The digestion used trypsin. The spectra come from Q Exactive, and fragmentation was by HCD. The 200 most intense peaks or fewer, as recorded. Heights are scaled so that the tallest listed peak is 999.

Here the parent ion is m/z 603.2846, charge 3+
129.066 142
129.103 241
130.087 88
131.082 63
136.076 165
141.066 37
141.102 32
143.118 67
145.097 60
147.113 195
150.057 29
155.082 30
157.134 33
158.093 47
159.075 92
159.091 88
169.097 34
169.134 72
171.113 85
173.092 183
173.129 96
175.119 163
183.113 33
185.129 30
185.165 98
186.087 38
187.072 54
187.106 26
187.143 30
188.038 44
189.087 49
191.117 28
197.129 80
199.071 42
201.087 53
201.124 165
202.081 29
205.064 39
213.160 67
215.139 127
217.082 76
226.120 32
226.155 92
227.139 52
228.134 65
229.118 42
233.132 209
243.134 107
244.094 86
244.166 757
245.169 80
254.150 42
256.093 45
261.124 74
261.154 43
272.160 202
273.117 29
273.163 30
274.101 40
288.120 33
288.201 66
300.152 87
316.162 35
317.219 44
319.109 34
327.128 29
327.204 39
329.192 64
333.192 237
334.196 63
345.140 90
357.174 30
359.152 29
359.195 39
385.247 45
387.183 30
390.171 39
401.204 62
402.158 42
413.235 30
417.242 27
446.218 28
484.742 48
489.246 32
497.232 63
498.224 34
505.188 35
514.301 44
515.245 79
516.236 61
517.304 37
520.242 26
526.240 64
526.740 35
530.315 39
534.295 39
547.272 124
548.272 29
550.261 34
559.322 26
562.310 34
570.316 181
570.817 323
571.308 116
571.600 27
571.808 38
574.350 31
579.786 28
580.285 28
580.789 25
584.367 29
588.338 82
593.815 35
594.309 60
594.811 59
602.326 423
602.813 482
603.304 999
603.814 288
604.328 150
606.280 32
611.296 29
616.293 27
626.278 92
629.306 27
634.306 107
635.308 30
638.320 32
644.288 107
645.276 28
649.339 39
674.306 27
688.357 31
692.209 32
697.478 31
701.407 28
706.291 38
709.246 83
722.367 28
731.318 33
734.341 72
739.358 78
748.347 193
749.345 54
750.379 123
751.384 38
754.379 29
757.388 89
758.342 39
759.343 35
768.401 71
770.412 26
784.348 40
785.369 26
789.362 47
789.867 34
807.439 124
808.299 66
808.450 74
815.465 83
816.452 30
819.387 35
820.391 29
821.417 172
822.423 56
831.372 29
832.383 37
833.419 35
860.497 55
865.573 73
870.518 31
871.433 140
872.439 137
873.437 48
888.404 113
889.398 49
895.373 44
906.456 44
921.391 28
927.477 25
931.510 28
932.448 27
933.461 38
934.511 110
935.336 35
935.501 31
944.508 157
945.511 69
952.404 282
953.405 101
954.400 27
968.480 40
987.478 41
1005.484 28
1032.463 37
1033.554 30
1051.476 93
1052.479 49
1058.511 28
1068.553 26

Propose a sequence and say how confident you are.
GADTGLEIVGM(ox)NSTSDPK (99%)

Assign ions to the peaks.
129.066: b2; 129.103: y1-H2O; 130.087: y1-NH3; 147.113: y1; 226.155: y2-H2O; 227.139: y2-NH3; 244.094: b3; 244.166: y2; 245.169: y2 13C; 254.150: int(TGL-H2O); 256.093: int(DTG-H2O); 272.160: int(TGL); 273.163: int(TGL) 13C; 274.101: int(DTG); 288.120: int(ADT); 319.109: int(GM(ox)N); 327.128: b4-H2O; 345.140: b4; 359.195: y3; 401.204: int(TGLE); 402.158: b5; 497.232: b6-H2O; 515.245: b6; 526.240: y10++; 526.740: y10++ 13C; 547.272: y5; 548.272: y5 13C; 616.293: y6-H2O; 626.278: b7-H2O; 634.306: y6; 635.308: y6 13C; 644.288: b7; 731.318: y7-NH3; 739.358: b8-H2O; 748.347: y7; 749.345: y7 13C; 888.404: y9-CH4SO; 952.404: y9; 953.405: y9 13C; 987.478: y10-CH4SO; 1051.476: y10; 1052.479: y10 13C
Apparently also in the isolation window: M(ox)IENLAAEGLK (2+, m/z 602.82): 261.124: b2; 317.219: y3; 390.171: b3; 588.338: y6; 815.465: y8; 944.508: y9